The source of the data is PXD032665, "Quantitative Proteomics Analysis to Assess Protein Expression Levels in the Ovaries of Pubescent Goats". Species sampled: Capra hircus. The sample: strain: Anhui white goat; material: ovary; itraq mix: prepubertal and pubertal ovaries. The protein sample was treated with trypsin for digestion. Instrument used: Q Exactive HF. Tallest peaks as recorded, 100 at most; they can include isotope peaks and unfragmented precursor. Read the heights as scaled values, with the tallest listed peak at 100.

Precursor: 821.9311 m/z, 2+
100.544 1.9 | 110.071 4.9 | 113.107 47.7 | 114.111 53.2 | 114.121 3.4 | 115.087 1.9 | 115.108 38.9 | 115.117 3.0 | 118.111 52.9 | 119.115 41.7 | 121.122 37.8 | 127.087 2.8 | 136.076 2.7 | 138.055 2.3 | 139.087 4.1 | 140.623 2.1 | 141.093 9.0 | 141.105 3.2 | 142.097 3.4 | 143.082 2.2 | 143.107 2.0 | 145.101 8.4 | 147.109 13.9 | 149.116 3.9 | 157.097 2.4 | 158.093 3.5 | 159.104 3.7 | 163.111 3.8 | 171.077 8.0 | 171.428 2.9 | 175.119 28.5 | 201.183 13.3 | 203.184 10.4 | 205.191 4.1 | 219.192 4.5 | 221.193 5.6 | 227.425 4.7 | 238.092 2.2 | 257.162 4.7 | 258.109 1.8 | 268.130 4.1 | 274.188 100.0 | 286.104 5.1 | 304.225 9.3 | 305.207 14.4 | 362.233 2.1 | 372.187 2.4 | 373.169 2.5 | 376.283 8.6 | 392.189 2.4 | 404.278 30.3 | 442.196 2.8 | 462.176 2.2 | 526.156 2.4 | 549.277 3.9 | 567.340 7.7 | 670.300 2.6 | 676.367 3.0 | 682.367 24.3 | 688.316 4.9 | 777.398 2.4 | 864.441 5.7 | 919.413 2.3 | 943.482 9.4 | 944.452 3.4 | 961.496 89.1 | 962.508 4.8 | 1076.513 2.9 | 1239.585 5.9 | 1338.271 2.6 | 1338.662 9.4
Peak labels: 175.12 is y1, 274.19 is y2, 676.37 is y6, 777.40 is y7, 864.44 is y8, 961.50 is y9, 1076.51 is y10, 1239.59 is y11, 404.28 is b1, 567.34 is b2, 682.37 is b3, 158.09 is y1-NH3, 257.16 is y2-NH3, 372.19 is y3-NH3, 943.48 is y9-H2O, 944.45 is y9-NH3, 376.28 is a1, 373.17 is internal-PSTS, 136.08 is immonium Y, 113.11 is tag reporter, 114.11 is tag reporter, 114.12 is tag reporter, 115.11 is tag reporter, 115.12 is tag reporter, 118.11 is tag reporter, 119.12 is tag reporter, 121.12 is tag reporter
Candidate: (+304.21)-VYDPSTSSLN(+0.98)VR, probability 99%
Modified residues: an iTRAQ 8-plex tag on the N-terminus and deamidation on N10
Molecular formula: C64[13C]7H115N18[15N]O25
Calculated mass: 1641.8517 Da
Error: -2.4 ppm
Intensity explained: 75%
Cleavages seen: 8 of 11
Measured neutral mass: 1641.848 Da
Stretches of unproven order: S7-N10